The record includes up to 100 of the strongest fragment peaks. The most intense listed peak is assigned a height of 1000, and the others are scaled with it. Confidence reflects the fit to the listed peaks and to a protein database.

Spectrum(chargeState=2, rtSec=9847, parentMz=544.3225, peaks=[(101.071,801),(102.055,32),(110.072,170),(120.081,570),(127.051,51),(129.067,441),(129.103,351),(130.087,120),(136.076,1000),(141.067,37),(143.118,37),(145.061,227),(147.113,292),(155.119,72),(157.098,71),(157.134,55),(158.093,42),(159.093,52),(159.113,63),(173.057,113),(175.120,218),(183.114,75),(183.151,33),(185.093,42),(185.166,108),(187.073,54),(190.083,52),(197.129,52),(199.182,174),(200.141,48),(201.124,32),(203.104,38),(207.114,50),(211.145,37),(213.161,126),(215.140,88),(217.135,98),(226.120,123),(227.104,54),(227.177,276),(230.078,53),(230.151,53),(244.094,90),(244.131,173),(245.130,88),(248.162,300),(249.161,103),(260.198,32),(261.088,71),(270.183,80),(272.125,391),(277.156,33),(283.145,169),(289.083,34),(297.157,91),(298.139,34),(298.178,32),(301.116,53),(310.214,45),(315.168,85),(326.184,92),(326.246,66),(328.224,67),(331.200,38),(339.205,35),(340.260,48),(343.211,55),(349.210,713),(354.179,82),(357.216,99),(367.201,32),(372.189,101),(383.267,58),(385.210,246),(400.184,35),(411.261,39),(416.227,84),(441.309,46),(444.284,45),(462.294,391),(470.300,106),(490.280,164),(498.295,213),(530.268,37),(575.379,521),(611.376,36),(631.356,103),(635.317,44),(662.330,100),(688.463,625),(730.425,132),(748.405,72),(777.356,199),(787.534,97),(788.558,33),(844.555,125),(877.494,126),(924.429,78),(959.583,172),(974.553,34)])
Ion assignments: y_1 +K = 147.113, y_2 +T = 248.162, y_3 +T = 349.210, y_4 +I = 462.294, y_5 +I = 575.379, y_6 +L = 688.463, y_7 +V = 787.534, y_8 +G = 844.555, y_9 +N(deam) = 959.583, b_2 +GA = 129.067, b_3 +N(deam) = 244.094, b_4 +G = 301.116, b_5 +V = 400.184, y_1-18 = 129.103, y_1-17 = 130.087, y_2-18 = 230.151, y_3-18 = 331.200, y_4-18 = 444.284, a_2 = 101.071, a_5 = 372.189, internal GVL = 270.183, internal N(deam)GV = 272.125, internal IIT-18 = 310.214, internal VLI = 326.246, internal IIT = 328.224, internal LII = 340.260, internal GVLI = 383.267, internal N(deam)GVL = 385.210, internal LIIT = 441.309
Best match: GAN(deam)GVLIITTK
Match probability: 35%
Close rivals: GAN(deam)GVILITTK (prob. 30%); GAN(deam)GVIIITTK (prob. 30%)
The sequence fits with Ile and with Leu.

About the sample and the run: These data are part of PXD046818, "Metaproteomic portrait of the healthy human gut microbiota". The sample: organism: human gut metagenome; material: feces; clinical group: healthy. Protein cleavage by trypsin. The instrument was orbitrap, and the fragmentation method was HCD.